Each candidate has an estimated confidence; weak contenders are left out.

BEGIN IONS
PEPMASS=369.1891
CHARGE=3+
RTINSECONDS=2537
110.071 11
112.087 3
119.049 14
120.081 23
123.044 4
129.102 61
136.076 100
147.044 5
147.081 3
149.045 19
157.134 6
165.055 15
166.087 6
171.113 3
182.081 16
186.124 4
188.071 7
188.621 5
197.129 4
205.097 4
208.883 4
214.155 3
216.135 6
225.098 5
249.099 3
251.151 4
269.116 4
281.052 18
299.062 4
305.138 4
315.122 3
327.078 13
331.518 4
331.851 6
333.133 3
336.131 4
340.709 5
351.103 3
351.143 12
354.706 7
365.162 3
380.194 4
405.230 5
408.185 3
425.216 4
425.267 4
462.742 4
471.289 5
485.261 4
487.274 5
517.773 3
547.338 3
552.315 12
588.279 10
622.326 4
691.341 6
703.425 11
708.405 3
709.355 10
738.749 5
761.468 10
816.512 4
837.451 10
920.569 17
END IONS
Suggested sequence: SKLELHESY
Probability: 0.95
Mods: none; Mass error: +0.3 ppm; Cleavages seen: 4 of 8; Protein: XIAP-associated factor 1 (XAF1, Q6GPH4); Protein positions: 96-104; Species: Homo sapiens; Residues whose order the peaks leave open: S1-K2, L3-H6
Fragment annotation:
  136.076 Imm-Y
  182.081 y1
  110.071 Imm-H
  837.451 b7
  354.706 b6²⁺
  216.135 b2
  462.742 b8²⁺
  380.194 int. ELH
  269.116 y2
  708.405 b6

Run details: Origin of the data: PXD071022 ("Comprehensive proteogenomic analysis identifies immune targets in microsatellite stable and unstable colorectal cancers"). Origin (species): Homo sapiens. Sample details: material: primary tumor tissue (colon); clinical group: colorectal adenocarcinoma; extract: HLA class I peptides (W6/32 immunoprecipitation). Keep in mind that nobody digested this sample with a protease before measuring it. Spectra were acquired on Orbitrap Ascend.